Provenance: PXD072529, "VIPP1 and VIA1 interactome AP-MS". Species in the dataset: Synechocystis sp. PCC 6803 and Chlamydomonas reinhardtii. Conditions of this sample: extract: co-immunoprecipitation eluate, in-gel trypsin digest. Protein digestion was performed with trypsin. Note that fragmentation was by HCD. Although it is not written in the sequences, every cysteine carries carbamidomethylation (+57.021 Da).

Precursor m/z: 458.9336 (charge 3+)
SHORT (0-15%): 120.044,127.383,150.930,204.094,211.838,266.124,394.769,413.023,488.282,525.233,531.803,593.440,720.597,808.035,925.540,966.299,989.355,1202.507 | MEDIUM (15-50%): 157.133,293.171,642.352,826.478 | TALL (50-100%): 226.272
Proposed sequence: ALGAHVALGPEALR [high, 90%]
Mods: none
Precursor error: +0.8 ppm
Intensity explained: 37%
Bonds covered: 6 of 13
Observed mass: 1373.779 Da
Order taken from the database: A1-A4, A7-L8, E11-R14
Annotated peaks: a(2) 157.133 | internal GAH 266.124 | y(5) 2+ 293.171 | y(4) 488.282 | y(10) 2+ 531.803 | y(6) 642.352 | y(8) 826.478 | y(9) 925.540